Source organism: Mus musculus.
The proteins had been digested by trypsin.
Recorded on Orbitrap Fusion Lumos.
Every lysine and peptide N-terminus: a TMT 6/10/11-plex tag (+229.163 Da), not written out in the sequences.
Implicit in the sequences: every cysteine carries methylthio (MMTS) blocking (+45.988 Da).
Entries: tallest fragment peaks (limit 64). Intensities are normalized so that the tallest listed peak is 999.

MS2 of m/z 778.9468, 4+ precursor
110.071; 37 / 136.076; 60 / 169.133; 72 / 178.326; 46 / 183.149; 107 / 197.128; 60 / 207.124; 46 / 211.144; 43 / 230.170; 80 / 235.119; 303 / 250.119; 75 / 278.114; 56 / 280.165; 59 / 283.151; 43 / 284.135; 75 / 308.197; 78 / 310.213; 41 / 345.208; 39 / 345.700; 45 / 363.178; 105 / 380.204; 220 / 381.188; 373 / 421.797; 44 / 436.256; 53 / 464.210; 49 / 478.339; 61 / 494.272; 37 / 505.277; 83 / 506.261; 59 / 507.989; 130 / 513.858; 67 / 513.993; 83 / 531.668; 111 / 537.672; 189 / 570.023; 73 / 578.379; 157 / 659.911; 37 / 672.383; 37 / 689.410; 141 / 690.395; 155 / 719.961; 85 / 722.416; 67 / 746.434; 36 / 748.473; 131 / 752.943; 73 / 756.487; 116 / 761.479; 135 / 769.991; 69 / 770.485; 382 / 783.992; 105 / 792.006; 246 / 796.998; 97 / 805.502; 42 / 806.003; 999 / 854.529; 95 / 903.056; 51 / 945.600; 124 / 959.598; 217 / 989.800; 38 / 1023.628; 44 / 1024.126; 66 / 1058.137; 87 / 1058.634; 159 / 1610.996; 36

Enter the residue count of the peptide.
24 residues in total.

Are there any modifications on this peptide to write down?
Yes, list phosphorylation on S16.

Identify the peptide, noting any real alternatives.
SKRPIPISTTAPPIQS(+79.97)PLPVIPHQ - secure

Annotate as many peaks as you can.
y2 = 284.135 | y3 = 381.188 | y4 = 494.272 | y6 = 690.395 | y6++ = 345.700 | b9++ = 719.961 | b10++ = 770.485 | b10+++ = 513.993 | b11 = 1610.996 | b11++ = 806.003 | b11+++ = 537.672 | b12++ = 854.529 | b12+++ = 570.023 | b13++ = 903.056 | b14++ = 959.598 | b15++ = 1023.628 | y3-H2O = 363.178 | b10-H2O++ = 761.479 | b11-H2O++ = 796.998 | b16-H3PO4++ = 1058.137 | int PV-CO = 169.133 | int PI-CO = 183.149 | int PV = 197.128 | int PH-CO = 207.124 | int PI = 211.144 | int PH = 235.119 | int PIP = 308.197 | int LPV = 310.213 | int PPIQ = 436.256 | immonium H = 110.071 | intact tag = 230.170 | b15++ 13C = 1024.126 | b16-H3PO4++ 13C = 1058.634